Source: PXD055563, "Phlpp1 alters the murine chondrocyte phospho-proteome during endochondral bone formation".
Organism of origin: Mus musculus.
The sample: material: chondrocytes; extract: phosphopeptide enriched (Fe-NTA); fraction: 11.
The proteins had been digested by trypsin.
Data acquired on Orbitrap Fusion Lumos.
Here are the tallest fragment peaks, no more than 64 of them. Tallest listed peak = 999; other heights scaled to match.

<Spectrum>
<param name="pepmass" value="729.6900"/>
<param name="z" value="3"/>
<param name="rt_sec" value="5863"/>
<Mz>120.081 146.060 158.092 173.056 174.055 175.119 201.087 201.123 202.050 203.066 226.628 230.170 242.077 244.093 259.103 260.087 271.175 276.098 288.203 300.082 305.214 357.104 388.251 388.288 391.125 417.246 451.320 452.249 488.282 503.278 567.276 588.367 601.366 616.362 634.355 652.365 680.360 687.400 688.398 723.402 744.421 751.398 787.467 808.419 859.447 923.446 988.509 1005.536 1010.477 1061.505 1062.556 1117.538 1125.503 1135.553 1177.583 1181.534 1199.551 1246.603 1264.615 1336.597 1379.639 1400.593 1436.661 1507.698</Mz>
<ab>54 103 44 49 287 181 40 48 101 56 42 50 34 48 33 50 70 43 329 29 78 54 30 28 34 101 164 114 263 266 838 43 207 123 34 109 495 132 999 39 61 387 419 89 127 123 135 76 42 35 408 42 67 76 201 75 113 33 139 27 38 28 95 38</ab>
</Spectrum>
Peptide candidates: {"(tmtpro)-M(ox)DLAGDSDGW(diox)VSLAELR": "highly likely, 90%"}
PTMs: a TMTpro tag on the N-terminus, oxidation on M1 and dioxidation on W10; Formula: C86[13C]7H148N22[15N]2O34S; Calculated mass: 2186.0486 Da; Precursor error: -0.2 ppm; Backbone bonds with an ion: 16 of 16; Protein match: Reticulocalbin-3 (Rcn3, Q8BH97); Location: 87-103; Order not fixed by the main ion series: none
Labelled peaks: 175.119 = y1+, 288.203 = y2+, 417.246 = y3+, 488.282 = y4+, 601.366 = y5+, 688.398 = y6+, 787.467 = y7+, 1005.536 = y8+, 1062.556 = y9+, 1177.583 = y10+, 1264.615 = y11+, 1379.639 = y12+, 1436.661 = y13+, 1507.698 = y14+, 452.249 = b1+, 567.276 = b2+, 680.360 = b3+, 751.398 = b4+, 808.419 = b5+, 923.446 = b6+, 1010.477 = b7+, 1125.503 = b8+, 1400.593 = b10+, 158.092 = y1-NH3+, 271.175 = y2-NH3+, 988.509 = y8-NH3+, 1246.603 = y11-H2O+, 503.278 = b2-CH4SO+, 616.362 = b3-CH4SO+, 687.400 = b4-CH4SO+, 744.421 = b5-CH4SO+, 859.447 = b6-CH4SO+, 1061.505 = b8-CH4SO+, 1336.597 = b10-CH4SO+, 652.365 = a3+, 723.402 = a4+, 173.056 = GD internal, 201.087 = AE internal, 201.123 = SL internal, 203.066 = DS internal, 242.077 = GDS-H2O internal, 244.093 = AGD internal, 260.087 = GDS internal, 276.098 = GW(diox) internal, 391.125 = DGW(diox) internal, 305.214 = whole tag